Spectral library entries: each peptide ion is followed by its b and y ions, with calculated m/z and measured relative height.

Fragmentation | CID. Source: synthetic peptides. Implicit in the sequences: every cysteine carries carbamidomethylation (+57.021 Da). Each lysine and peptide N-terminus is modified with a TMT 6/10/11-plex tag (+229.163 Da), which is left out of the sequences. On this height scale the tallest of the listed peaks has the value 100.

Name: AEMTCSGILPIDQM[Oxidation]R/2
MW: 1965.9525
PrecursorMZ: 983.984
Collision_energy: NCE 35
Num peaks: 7
430.250 11 b2
450.213 33 y3
561.290 11 b3
966.422 22 b7
1079.506 56 b8
1192.590 100 b9
1517.754 89 b12

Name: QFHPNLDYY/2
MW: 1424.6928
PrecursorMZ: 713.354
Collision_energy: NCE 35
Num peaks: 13
345.145 2 y2
358.229 3 b1
427.230 18 b5++
483.772 14 b6++
505.297 5 b2
541.285 100 b7++
622.817 47 b8++
642.356 56 b3
784.351 27 y6
853.452 4 b5
921.410 2 y7
966.536 2 b6
1081.563 3 b7

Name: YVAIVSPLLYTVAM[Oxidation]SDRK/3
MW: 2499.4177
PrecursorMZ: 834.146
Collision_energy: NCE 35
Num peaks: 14
266.692 75 y2++
393.234 50 b1
492.302 50 b2
563.339 50 b3
676.423 50 b4
775.492 50 b5
819.958 25 y12++
862.524 50 b6
863.474 75 y13++
881.471 50 y5
913.008 75 y14++
969.550 50 y15++
1005.069 100 y16++
1054.603 75 y17++

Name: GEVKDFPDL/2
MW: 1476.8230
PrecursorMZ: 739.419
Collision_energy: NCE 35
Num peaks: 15
287.192 1 b1
344.182 2 y3
416.234 4 b2
436.784 3 b4++
491.250 5 y4
494.297 65 b5++
515.303 2 b3
567.832 23 b6++
616.358 4 b7++
673.871 100 b8++
963.535 1 y6
987.588 10 b5
1062.603 2 y7
1134.656 3 b6
1191.646 1 y8

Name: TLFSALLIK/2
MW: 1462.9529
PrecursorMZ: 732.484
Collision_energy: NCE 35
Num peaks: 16
331.218 38 b1
376.276 100 y1
444.302 44 b2
489.360 72 y2
591.370 46 b3
602.444 61 y3
678.402 29 b4
715.528 44 y4
749.440 37 b5
786.565 22 y5
862.524 52 b6
873.597 42 y6
975.608 44 b7
1020.665 28 y7
1088.692 16 b8
1133.750 11 y8

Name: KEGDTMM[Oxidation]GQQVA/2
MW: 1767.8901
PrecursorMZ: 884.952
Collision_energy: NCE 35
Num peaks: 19
445.241 8 y4
560.807 4 b6++
587.428 8 b1
634.325 7 b7++
649.297 3 y6
662.836 4 b8++
716.471 10 b2
726.865 30 b9++
773.492 4 b3
780.338 2 y7
790.894 89 b10++
840.428 100 b11++
888.519 15 b4
989.567 6 b5
1053.434 1 y10
1120.607 11 b6
1267.643 4 b7
1324.664 2 b8
1452.723 6 b9